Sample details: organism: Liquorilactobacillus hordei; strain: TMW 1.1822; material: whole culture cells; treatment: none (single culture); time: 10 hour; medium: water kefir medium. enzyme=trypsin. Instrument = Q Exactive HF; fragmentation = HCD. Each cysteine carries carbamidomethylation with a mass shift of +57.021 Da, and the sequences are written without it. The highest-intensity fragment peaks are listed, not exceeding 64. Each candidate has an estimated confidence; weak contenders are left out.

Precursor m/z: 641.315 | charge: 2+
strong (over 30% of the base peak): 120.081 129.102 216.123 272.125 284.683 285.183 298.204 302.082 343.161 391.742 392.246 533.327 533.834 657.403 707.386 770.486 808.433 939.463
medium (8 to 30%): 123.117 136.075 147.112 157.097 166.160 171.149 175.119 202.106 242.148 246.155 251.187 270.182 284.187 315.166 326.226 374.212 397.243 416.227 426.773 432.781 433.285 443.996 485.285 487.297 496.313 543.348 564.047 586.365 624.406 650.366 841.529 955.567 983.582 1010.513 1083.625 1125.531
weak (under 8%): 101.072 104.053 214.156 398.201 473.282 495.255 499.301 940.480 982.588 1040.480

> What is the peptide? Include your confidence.
GVDAMTGYLQAR
Confidence: 99%

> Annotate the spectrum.
- 101.07: imm. Q
- 104.05: imm. M
- 129.10: a2
- 136.08: imm. Y
- 157.10: b2
- 175.12: y1
- 246.16: y2
- 272.13: b3
- 315.17: a4
- 343.16: b4
- 374.21: y3
- 487.30: y4
- 650.37: y5
- 707.39: y6
- 808.43: y7
- 939.46: y8
- 1010.51: y9
- 1125.53: y10

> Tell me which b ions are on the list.
b2, b3 and b4.

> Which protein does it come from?
N-acetyldiaminopimelate deacetylase (BSQ49_08345, A0A3Q8CYX0, Liquorilactobacillus hordei), residues 364 to 375.

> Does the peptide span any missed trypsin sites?
Count: 0.

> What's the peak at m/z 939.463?
That peak, m/z 939.463, is y8: the last 8 residues (MTGYLQAR), charge 1+.